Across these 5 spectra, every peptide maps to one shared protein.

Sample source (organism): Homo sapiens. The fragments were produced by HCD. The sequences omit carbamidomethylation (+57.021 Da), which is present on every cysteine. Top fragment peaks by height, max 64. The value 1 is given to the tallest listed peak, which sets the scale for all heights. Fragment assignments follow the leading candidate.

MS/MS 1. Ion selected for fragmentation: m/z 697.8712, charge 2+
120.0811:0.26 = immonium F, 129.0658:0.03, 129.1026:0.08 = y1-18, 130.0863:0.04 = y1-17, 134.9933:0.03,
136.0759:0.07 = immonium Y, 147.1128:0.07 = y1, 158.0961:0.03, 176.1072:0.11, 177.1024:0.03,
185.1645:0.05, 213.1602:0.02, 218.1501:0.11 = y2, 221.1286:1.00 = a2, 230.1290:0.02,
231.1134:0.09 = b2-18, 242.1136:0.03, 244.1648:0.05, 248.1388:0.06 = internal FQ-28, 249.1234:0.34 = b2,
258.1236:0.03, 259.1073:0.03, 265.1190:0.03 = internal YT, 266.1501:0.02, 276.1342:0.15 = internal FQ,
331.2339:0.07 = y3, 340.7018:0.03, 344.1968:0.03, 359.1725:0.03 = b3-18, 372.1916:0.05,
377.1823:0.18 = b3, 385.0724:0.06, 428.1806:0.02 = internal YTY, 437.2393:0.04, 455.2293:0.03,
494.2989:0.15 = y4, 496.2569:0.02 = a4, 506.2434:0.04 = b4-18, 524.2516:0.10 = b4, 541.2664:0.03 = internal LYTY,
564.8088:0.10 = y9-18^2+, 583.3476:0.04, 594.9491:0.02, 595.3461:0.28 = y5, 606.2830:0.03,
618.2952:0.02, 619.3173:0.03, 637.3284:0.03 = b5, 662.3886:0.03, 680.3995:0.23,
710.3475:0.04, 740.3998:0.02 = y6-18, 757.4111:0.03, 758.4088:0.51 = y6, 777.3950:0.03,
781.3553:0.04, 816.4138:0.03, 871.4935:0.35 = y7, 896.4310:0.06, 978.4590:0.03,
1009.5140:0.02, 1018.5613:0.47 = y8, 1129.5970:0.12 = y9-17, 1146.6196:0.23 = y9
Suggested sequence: TFQFLYTYIAK [high]

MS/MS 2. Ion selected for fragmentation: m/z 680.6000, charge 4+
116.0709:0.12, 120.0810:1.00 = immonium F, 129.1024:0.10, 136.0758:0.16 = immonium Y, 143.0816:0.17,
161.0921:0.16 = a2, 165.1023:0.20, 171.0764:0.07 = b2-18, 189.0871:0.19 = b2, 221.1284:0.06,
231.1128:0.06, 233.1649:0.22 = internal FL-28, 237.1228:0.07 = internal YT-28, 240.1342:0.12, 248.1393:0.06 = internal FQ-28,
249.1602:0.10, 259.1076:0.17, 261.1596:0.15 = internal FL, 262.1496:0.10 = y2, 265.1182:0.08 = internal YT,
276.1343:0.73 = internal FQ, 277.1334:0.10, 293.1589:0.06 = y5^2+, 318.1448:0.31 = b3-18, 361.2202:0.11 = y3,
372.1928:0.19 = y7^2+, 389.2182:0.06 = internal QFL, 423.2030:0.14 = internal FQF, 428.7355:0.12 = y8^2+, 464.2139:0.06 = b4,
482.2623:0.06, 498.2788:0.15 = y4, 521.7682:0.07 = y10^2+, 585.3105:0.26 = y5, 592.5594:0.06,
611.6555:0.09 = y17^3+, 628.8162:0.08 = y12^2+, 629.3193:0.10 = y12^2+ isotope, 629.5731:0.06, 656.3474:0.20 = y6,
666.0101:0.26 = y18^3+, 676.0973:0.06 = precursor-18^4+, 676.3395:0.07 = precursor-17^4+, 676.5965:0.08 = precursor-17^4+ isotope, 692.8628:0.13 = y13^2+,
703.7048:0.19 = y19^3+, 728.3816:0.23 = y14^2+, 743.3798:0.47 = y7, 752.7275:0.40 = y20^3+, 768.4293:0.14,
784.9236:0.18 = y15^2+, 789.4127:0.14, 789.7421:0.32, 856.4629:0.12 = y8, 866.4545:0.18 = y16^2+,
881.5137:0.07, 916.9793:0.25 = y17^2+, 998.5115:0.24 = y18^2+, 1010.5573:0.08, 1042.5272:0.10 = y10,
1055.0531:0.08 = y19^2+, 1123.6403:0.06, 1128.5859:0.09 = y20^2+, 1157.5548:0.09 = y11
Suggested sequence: STFQFLYTYIAKVDGEISASHVSR [high]

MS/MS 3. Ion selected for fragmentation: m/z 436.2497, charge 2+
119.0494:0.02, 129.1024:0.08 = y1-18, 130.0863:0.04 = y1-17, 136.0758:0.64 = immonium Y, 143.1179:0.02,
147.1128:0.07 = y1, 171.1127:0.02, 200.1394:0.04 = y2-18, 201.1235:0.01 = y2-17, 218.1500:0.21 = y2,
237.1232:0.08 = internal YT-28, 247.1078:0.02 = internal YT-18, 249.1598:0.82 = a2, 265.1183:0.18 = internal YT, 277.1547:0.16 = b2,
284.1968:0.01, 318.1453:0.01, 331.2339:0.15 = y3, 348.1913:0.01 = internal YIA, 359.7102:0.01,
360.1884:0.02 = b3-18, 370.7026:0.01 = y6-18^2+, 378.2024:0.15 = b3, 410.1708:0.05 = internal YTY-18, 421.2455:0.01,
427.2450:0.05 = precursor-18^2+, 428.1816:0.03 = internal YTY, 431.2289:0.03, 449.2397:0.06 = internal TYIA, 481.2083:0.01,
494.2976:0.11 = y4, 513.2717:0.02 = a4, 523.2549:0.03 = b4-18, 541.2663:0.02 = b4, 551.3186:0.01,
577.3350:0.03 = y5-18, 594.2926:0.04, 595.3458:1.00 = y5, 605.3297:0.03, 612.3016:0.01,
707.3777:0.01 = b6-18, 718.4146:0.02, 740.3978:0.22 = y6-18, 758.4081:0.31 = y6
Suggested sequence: LYTYIAK [high]

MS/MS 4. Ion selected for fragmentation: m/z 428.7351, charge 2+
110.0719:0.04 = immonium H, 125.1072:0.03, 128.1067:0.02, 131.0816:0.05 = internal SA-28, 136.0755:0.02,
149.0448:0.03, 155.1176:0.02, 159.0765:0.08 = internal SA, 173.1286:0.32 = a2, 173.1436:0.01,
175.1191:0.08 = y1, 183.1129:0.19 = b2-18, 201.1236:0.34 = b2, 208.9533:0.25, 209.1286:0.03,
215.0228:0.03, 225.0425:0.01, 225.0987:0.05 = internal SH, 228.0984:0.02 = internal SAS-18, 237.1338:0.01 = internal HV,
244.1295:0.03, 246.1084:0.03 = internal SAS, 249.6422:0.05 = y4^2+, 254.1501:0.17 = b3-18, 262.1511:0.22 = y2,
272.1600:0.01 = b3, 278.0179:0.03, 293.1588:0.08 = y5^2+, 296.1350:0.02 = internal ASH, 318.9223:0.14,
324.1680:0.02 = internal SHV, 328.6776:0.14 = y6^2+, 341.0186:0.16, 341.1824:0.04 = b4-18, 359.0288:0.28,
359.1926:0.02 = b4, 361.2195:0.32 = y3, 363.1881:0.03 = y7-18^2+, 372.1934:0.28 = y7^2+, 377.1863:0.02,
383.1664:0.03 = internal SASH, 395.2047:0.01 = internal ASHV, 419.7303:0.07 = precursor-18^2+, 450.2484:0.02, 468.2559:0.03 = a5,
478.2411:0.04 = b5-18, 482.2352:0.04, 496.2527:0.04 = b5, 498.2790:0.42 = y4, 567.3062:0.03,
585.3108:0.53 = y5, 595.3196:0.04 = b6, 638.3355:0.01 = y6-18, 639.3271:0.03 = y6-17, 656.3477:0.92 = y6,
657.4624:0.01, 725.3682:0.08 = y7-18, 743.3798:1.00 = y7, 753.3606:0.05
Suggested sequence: ISASHVSR [high]

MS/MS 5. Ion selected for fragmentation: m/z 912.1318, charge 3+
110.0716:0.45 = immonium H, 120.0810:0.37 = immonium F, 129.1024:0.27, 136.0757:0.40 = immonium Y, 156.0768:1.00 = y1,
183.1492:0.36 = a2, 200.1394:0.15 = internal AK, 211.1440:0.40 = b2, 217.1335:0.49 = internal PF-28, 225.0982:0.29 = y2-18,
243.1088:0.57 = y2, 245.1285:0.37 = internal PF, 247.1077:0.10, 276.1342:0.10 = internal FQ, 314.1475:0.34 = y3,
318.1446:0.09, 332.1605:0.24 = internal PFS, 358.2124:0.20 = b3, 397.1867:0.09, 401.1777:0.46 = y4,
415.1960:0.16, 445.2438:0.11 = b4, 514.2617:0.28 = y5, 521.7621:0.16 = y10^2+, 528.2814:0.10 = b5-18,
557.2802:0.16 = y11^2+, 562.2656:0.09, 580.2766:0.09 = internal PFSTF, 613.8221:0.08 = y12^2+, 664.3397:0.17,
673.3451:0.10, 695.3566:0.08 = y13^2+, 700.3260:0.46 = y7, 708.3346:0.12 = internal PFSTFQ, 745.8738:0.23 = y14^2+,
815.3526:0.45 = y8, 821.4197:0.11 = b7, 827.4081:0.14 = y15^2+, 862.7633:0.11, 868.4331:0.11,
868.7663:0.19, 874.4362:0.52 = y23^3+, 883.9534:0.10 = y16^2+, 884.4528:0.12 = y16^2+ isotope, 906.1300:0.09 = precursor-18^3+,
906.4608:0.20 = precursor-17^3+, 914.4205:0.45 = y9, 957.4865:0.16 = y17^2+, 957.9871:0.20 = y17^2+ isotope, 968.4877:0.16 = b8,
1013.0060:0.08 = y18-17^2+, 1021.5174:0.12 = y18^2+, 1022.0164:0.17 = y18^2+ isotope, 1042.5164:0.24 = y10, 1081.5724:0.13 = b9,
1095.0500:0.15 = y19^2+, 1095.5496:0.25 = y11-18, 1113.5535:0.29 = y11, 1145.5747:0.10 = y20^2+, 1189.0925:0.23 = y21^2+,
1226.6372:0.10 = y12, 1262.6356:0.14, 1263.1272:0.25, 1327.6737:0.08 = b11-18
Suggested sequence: IPFSTFQFLYTYIAKVDGEISASH [high]

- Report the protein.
  Ropporin-1A (ROPN1, Q9HAT0).

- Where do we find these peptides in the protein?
  IPFSTFQFLYTYIAKVDGEISASH (156-179), STFQFLYTYIAKVDGEISASHVSR (159-182), TFQFLYTYIAK (160-170), LYTYIAK (164-170), ISASHVSR (175-182).

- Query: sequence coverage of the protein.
  27 of 212 amino acid residues (13%).